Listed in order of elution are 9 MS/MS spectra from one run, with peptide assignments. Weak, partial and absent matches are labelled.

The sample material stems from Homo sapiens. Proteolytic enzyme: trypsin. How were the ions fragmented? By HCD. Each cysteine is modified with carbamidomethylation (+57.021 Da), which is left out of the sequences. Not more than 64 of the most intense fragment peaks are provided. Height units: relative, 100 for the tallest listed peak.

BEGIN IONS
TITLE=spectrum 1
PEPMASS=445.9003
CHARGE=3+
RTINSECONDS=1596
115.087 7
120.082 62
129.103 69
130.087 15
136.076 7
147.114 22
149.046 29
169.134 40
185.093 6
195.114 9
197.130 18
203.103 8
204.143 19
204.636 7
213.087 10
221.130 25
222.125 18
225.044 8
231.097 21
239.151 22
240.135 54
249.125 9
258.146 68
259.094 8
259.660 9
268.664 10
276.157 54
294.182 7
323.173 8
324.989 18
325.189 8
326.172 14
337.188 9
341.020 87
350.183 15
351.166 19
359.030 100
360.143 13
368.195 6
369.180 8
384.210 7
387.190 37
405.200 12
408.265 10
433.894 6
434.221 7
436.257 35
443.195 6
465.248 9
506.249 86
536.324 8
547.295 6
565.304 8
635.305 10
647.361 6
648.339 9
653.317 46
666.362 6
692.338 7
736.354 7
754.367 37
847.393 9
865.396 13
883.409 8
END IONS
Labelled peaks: 120.082 [F immonium] | 129.103 [y1-H2O] | 130.087 [y1-NH3] | 147.114 [y1] | 169.134 [internal-PV-CO] | 197.130 [internal-PV] | 203.103 [y3++] | 213.087 [internal-Q(deam)T-H2O] | 221.130 [internal-TF-CO] | 231.097 [internal-Q(deam)T] | 239.151 [b2-H2O] | 240.135 [b2-NH3] | 249.125 [internal-TF] | 258.146 [y2-H2O] | 259.094 [internal-EE] | 276.157 [y2] | 326.172 [internal-PVQ(deam)] | 337.188 [b3-NH3] | 360.143 [internal-TEE] | 387.190 [y3-H2O] | 405.200 [y3] | 436.257 [b4-NH3] | 506.249 [y4] | 565.304 [b5-NH3] | 635.305 [y5-H2O] | 653.317 [y5] | 736.354 [y6-H2O] | 754.367 [y6] | 865.396 [y7-H2O] | 883.409 [y7]
Candidate sequences:
1) QKPVQ(deam)TFTEEK, very likely
2) Q(deam)KPVQTFTEEK, long shot
The doubt is over which residue is modified.
PTMs: deamidation on Q5 | Elemental formula: C59H94N14O21 | Explained intensity: 63% | Species: Homo sapiens | Observed mass: 1334.679 Da | Stretches of unproven order: Q1-V4

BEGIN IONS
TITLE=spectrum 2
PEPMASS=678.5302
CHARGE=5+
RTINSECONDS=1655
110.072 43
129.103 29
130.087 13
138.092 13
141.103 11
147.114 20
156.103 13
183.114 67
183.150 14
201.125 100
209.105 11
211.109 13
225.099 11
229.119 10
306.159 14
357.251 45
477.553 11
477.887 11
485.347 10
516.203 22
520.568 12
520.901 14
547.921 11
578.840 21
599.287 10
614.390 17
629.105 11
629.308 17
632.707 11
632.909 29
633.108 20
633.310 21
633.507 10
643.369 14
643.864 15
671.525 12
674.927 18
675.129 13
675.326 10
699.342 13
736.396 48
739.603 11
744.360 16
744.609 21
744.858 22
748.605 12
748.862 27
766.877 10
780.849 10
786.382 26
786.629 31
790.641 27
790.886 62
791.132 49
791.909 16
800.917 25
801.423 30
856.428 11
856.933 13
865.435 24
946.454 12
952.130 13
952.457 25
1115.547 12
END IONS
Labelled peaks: 110.072 [H immonium] | 129.103 [y1-H2O] | 130.087 [y1-NH3] | 147.114 [y1] | 201.125 [a2] | 211.109 [b2-H2O] | 229.119 [b2] | 306.159 [internal-PAH] | 357.251 [y3] | 485.347 [y4] | 578.840 [y10++] | 614.390 [y5] | 632.707 [y28^5] | 632.909 [y28^5 M+1] | 633.108 [y28^5 M+2] | 633.310 [y28^5 M+3] | 643.369 [y11++] | 674.927 [p-NH3^5] | 675.129 [p-NH3^5 M+1] | 675.326 [p-NH3^5 M+2] | 699.342 [b13-H2O++] | 736.396 [y13++] | 791.909 [y14-H2O++] | 800.917 [y14++] | 801.423 [y14++ M+1] | 856.428 [y15-H2O++] | 856.933 [y15-NH3++] | 865.435 [y15++] | 952.130 [y25+++] | 952.457 [y25+++ M+1]
Candidate sequences:
1) EVPAHSTEVGRDHNEEEGEETGLRDEKPIK selected as M+1, very likely
PTMs: none | Elemental formula: C140H223N43O55 | Explained intensity: 52% | Species: Homo sapiens | Observed mass: 3387.615 Da (M+1 peak) | Stretches of unproven order: E1-V2, P3-H5, S6-E15, G18-E19, T21-D25, P28-I29

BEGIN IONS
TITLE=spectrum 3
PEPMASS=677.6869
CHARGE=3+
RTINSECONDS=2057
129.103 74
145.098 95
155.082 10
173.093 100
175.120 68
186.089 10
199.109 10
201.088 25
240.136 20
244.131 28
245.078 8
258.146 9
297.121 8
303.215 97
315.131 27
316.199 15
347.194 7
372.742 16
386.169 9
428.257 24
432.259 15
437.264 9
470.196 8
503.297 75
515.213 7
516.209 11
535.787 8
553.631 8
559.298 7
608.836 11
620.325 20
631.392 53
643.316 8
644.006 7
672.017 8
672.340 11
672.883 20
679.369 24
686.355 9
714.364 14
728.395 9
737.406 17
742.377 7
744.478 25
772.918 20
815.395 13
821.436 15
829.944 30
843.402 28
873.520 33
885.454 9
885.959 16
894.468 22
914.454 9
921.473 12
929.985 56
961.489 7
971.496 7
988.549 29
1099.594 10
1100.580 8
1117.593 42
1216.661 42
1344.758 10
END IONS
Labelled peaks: 145.098 [a2] | 155.082 [b2-H2O] | 173.093 [b2] | 175.120 [y1] | 186.089 [internal-NA] | 201.088 [internal-AE] | 240.136 [internal-EK-H2O] | 244.131 [b3] | 245.078 [internal-ED] | 258.146 [internal-EK] | 297.121 [internal-AEN-H2O] | 303.215 [y2] | 315.131 [internal-AEN] | 316.199 [y5++] | 372.742 [y6++] | 386.169 [internal-AAEN] | 428.257 [y7-H2O++] | 432.259 [y3] | 437.264 [y7++] | 470.196 [b5-NH3] | 503.297 [y4] | 559.298 [y9++] | 608.836 [y10++] | 620.325 [y16+++] | 631.392 [y5] | 644.006 [y17+++] | 672.017 [p-NH3+++] | 672.883 [y11++] | 728.395 [y12-H2O++] | 737.406 [y12++] | 744.478 [y6] | 772.918 [y13++] | 815.395 [b8] | 821.436 [y14-NH3++] | 829.944 [y14++] | 873.520 [y7] | 885.454 [y15-H2O++] | 885.959 [y15-NH3++] | 894.468 [y15++] | 921.473 [y16-NH3++] | 929.985 [y16++] | 988.549 [y8] | 1117.593 [y9] | 1216.661 [y10] | 1344.758 [y11]
Candidate sequences:
1) TAAENAEKVEDELKAEKR, near certain
PTMs: none | Elemental formula: C84H143N25O33 | Explained intensity: 82% | Species: Homo sapiens | Observed mass: 2030.039 Da | Stretches of unproven order: none

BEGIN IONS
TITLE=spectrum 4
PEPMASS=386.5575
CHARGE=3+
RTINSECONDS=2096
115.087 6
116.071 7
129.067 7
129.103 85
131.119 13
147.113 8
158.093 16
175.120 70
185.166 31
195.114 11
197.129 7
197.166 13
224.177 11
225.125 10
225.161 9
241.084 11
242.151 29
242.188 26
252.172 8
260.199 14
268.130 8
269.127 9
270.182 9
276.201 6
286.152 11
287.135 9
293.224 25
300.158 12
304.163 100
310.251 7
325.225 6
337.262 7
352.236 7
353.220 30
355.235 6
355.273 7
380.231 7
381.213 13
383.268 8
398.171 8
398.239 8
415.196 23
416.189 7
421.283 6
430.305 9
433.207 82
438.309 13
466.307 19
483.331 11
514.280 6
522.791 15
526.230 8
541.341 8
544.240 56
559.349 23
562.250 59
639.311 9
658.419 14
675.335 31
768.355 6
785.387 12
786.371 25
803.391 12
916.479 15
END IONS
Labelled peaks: 158.093 [y1-NH3] | 175.120 [y1] | 224.177 [b2-H2O] | 225.161 [b2-NH3] | 242.151 [internal-LQ] | 242.188 [b2] | 286.152 [y2-H2O] | 287.135 [y2-NH3] | 304.163 [y2] | 337.262 [b3-H2O] | 355.235 [internal-LQL] | 355.273 [b3] | 415.196 [y3-H2O] | 433.207 [y3] | 466.307 [b4-NH3] | 483.331 [b4] | 514.280 [y8-NH3++] | 522.791 [y8++] | 544.240 [y4-H2O] | 562.250 [y4] | 675.335 [y5] | 785.387 [y6-H2O] | 786.371 [y6-NH3] | 803.391 [y6] | 916.479 [y7]
Candidate sequences:
1) LKLQLEEER, near certain
PTMs: none | Elemental formula: C50H88N14O17 | Explained intensity: 57% | Species: Homo sapiens | Observed mass: 1156.651 Da | Stretches of unproven order: none

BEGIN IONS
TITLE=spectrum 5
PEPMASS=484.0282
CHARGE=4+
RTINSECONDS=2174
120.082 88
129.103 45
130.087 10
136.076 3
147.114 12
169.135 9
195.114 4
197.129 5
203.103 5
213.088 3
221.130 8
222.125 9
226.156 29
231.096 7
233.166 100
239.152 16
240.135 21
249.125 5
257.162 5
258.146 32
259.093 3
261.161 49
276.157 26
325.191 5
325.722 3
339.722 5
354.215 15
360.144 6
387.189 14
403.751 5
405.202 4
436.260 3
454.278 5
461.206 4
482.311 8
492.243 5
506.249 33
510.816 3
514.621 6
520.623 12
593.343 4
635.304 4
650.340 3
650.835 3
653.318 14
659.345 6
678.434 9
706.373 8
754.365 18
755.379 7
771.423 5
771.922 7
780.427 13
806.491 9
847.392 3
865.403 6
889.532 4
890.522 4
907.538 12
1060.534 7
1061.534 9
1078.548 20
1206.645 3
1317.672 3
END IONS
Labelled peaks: 120.082 [F immonium] | 129.103 [y1-H2O] | 130.087 [y1-NH3] | 147.114 [y1] | 169.135 [internal-PV-CO] | 197.129 [internal-PV] | 203.103 [y3++] | 221.130 [internal-TF-CO] | 226.156 [internal-PK] | 233.166 [a2] | 249.125 [internal-TF] | 257.162 [internal-KQ] | 258.146 [y2-H2O] | 259.093 [internal-EE] | 261.161 [b2] | 276.157 [y2] | 325.191 [internal-PVQ] | 354.215 [internal-PKQ] | 360.144 [internal-TEE] | 387.189 [y3-H2O] | 405.202 [y3] | 482.311 [internal-PKQK] | 506.249 [y4] | 520.623 [y13+++] | 635.304 [y5-H2O] | 653.318 [y5] | 659.345 [y11-NH3++] | 678.434 [internal-PKQKPV] | 754.365 [y6] | 771.423 [y13-H2O++] | 771.922 [y13-NH3++] | 780.427 [y13++] | 865.403 [y7-NH3] | 1060.534 [y9-H2O] | 1061.534 [y9-H2O M+1] | 1078.548 [y9] | 1206.645 [y10] | 1317.672 [y11-NH3]
Candidate sequences:
1) IFIPKQKPVQTFTEEK, near certain
PTMs: none | Elemental formula: C91H145N21O25 | Explained intensity: 81% | Species: Homo sapiens | Observed mass: 1932.084 Da | Stretches of unproven order: I1-F2, P4-Q6, P8-Q10

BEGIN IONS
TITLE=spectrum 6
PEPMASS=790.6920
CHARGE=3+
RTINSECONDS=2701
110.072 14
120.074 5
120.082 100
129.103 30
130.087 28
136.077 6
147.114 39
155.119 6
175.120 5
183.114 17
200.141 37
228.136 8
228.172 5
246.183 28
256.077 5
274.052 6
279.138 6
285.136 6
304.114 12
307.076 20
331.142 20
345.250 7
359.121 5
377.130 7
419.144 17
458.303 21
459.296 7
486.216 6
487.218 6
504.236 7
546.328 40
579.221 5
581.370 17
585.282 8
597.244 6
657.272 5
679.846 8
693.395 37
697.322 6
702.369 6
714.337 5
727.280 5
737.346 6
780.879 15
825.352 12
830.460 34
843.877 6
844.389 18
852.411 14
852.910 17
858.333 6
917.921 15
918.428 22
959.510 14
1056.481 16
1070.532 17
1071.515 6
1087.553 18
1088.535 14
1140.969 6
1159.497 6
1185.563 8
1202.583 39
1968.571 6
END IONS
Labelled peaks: 110.072 [H immonium] | 120.082 [F immonium] | 129.103 [y1-H2O] | 130.087 [y1-NH3] | 147.114 [y1] | 200.141 [internal-NI-CO] | 228.136 [internal-NI] | 228.172 [y2-H2O] | 246.183 [y2] | 285.136 [internal-HF] | 345.250 [y3] | 459.296 [y4] | 486.216 [internal-HFSN] | 546.328 [y5] | 679.846 [y12++] | 693.395 [y6] | 737.346 [y13++] | 780.879 [y14++] | 830.460 [y7] | 843.877 [y16-H2O++] | 844.389 [y16-NH3++] | 852.910 [y16++] | 918.428 [y17++] | 959.510 [y8] | 1070.532 [y9-NH3] | 1087.553 [y9] | 1185.563 [y10-NH3] | 1202.583 [y10]
Candidate sequences:
1) FCNIMGSSN(deam)GVDQEHFSNVVK, very likely
PTMs: deamidation on N9 | Elemental formula: C100H152N28O35S2 | Explained intensity: 65% | Species: Homo sapiens | Observed mass: 2369.054 Da | Stretches of unproven order: F1-I4, G6-S7, G10-V11

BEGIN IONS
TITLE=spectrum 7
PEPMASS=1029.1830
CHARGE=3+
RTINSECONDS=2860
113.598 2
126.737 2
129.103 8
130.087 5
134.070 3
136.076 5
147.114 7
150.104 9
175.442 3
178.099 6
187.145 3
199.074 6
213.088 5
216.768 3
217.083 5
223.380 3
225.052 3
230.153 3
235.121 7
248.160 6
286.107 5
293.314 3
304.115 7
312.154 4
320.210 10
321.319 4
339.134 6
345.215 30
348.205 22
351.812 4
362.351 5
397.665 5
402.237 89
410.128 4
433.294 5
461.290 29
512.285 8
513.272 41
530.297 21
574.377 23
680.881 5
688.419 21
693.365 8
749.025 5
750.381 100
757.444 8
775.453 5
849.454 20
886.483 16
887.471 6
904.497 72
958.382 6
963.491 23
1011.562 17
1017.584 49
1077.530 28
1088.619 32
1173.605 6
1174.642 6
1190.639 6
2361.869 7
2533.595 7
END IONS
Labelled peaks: 129.103 [y1-H2O] | 130.087 [y1-NH3] | 136.076 [Y immonium] | 147.114 [y1] | 199.074 [internal-SE-H2O] | 217.083 [internal-SE] | 230.153 [y2-H2O] | 248.160 [y2] | 286.107 [internal-TSD-H2O] | 304.115 [internal-TSD] | 345.215 [y3] | 402.237 [y4] | 512.285 [y5-H2O] | 513.272 [y5-NH3] | 530.297 [y5] | 693.365 [y6] | 750.381 [y7] | 849.454 [y8] | 963.491 [y9] | 1077.530 [y10] | 1173.605 [y11-NH3] | 1190.639 [y11]
Candidate sequences:
1) (ac)-HGIILNSEIATNGETSDTLNNVGYQGPTK, very likely
PTMs: acetylation on the N-terminus | Elemental formula: C131H209N37O49 | Explained intensity: 50% | Species: Homo sapiens | Observed mass: 3084.527 Da | Stretches of unproven order: H1-T18

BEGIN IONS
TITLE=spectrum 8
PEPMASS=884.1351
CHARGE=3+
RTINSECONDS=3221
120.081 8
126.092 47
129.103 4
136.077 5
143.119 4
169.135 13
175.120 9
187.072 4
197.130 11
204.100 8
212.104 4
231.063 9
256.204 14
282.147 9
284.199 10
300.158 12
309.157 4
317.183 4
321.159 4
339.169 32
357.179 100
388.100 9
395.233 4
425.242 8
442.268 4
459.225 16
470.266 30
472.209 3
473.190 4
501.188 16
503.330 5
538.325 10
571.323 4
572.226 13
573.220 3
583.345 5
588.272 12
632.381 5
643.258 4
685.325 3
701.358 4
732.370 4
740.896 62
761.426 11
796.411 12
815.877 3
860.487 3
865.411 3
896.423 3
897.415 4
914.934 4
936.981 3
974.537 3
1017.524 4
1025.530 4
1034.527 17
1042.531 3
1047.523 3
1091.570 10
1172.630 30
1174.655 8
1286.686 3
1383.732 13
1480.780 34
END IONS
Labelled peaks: 120.081 [F immonium] | 169.135 [internal-PV-CO] | 175.120 [y1] | 197.130 [internal-PV] | 212.104 [internal-PN] | 309.157 [internal-PPN] | 339.169 [b3-H2O] | 357.179 [b3] | 442.268 [a4] | 459.225 [internal-PVFD] | 470.266 [b4] | 472.209 [internal-NVEE] | 503.330 [y4] | 583.345 [b5] | 588.272 [internal-PVFDE] | 632.381 [y5] | 685.325 [internal-PVFDEP] | 732.370 [y13-NH3++] | 740.896 [y13++] | 761.426 [y6] | 796.411 [y14-H2O++] | 860.487 [y7] | 936.981 [b17-NH3++] | 974.537 [y8] | 1025.530 [y18-H2O++] | 1034.527 [y18++] | 1172.630 [y10] | 1286.686 [y11] | 1383.732 [y12] | 1480.780 [y13]
Candidate sequences:
1) (ac)-GEKILPVFDEPPNPTNVEESLKR, very likely
PTMs: acetylation on the N-terminus | Elemental formula: C118H188N30O39 | Explained intensity: 64% | Species: Homo sapiens | Observed mass: 2649.383 Da | Stretches of unproven order: G1-K3, P6-E10, P14-T15, S20-K22

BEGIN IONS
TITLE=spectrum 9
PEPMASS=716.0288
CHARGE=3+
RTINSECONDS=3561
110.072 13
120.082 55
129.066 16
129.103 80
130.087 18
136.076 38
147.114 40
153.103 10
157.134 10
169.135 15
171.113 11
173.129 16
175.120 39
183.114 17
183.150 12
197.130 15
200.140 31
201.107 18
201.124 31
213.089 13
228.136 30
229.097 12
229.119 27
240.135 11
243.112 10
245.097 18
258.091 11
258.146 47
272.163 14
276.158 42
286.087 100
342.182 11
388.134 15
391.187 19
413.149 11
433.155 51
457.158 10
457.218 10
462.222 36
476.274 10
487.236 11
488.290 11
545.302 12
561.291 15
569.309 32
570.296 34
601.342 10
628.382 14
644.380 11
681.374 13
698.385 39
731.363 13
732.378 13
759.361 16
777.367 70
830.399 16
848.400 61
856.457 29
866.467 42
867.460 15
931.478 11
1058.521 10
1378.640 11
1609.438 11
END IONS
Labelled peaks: 129.103 [y1-H2O] | 130.087 [y1-NH3] | 147.114 [y1] | 153.103 [b2-H2O] | 171.113 [b2] | 258.146 [y2-H2O] | 272.163 [internal-IAS] | 276.158 [y2] | 391.187 [y3] | 462.222 [y4] | 561.291 [y5] | 698.385 [b7] | 759.361 [y7-H2O] | 777.367 [y7] | 830.399 [y8-H2O] | 848.400 [y8] | 1058.521 [y10-H2O]
Candidate sequences:
1) LGIPMSVLMGAN(deam)IASEVADEK, likely
2) LGIPMSVLMGANIASEVADEK selected as M+1, long shot
The extra dalton could be deamidation or an isotope peak.
Species: Homo sapiens | Observed mass: 2145.065 Da